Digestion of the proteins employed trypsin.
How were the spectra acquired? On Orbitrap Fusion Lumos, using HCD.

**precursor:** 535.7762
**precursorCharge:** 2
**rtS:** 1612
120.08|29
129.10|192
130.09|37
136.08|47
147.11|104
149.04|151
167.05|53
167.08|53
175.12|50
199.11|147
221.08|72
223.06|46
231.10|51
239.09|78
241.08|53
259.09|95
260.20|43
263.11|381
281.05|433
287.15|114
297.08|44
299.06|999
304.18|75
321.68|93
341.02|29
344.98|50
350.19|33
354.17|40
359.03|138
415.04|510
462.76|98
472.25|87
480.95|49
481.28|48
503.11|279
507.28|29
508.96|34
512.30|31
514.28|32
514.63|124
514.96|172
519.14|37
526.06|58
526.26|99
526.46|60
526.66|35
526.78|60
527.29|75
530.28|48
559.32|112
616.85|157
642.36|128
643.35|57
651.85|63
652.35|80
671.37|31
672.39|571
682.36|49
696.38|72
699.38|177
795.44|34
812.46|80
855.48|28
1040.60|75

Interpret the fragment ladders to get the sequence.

The precursor has m/z 535.7762 and charge 2+, which gives a neutral mass of 1069.538 Da.

y fragments, read from the C-terminus, starting with one water and one proton (19.018):
y1 147.11: +128.09 = K
y 642.36: +495.25 = a gap of unknown composition
y 699.38: +57.02 = G
y 812.46: +113.08 = L/I
How far from the last y ion to MH+? 258.09 = a mass that would fit E + E

b series (read from the N-terminus; start 1.007, a proton):
b2 259.09: +258.08 = a mass that would fit E + E
b 526.26: +267.17 = a gap of unknown composition

Across the two ladders, b 526.26 to the complement of y 642.36: 97.07 = P
Across the two ladders, b 526.26 to the complement of y 147.11: 398.18 = a gap of unknown composition

Reading, N- to C-terminus: [gap 258.08]LGP[gap 398.18]K (unresolved stretches are given as masses). I and L are not distinguished.

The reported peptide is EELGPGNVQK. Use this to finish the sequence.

258.08: EE, 258.085 by calculation
398.18: GNVQ, 398.191 by calculation
The peptide's calculated mass is 1069.540 Da.

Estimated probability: 99%
Fragment assignments: 147.11 y1, 642.36 y6, 321.68 y6++, 699.38 y7, 350.19 y7++, 812.46 y8, 259.09 b2, 526.26 b5, 129.10 y1-H2O, 130.09 y1-NH3, 682.36 y7-NH3, 795.44 y8-NH3, 241.08 b2-H2O, 354.17 b3-H2O, 231.10 a2, 526.78 precursor-H2O++